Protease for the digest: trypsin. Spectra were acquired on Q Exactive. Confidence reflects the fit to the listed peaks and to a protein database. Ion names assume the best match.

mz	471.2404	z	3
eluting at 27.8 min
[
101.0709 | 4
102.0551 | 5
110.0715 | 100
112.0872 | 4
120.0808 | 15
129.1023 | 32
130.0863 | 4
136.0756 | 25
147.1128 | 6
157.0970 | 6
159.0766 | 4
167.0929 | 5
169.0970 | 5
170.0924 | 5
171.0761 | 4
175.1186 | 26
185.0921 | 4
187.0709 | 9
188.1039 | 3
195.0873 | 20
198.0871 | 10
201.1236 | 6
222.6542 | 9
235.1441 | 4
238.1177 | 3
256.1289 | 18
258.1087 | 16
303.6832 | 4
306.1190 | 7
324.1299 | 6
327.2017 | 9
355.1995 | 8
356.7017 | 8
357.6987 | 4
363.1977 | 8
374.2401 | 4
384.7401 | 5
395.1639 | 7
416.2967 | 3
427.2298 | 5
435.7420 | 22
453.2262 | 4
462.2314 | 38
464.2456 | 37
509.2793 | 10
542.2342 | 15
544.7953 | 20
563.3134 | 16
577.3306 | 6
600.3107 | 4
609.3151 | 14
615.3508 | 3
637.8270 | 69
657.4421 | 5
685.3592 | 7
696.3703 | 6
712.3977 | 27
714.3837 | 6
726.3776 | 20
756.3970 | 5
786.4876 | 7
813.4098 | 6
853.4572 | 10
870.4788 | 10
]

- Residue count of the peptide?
  Number of residues: 12.

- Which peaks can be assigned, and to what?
  175.12: y1
222.65: y3++
870.48: y7
435.74: y7++
509.28: y8++
544.80: y9++
609.32: y10++
637.83: y11++
195.09: b2
324.13: b3
395.16: b4
198.09: b4++
542.23: b5
685.36: y5-NH3
756.40: y6-NH3
853.46: y7-NH3
427.23: y7-NH3++
600.31: y10-H2O++
306.12: b3-H2O
167.09: a2
159.08: internal-GE-CO
169.10: internal-PA
187.07: internal-GE
258.11: internal-GEA
696.37: internal-PAEEIR
102.06: Imm-E
110.07: Imm-H
112.09: Imm-R-NH3
120.08: Imm-F

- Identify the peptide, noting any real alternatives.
  HGEAFPAEEIRR
Confidence: 99%

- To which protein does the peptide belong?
  Cell division protein ZapA (DM43_5277, A0A095EW07, Burkholderia cepacia), residues 74 to 85; number of other genes with the same peptide: 3.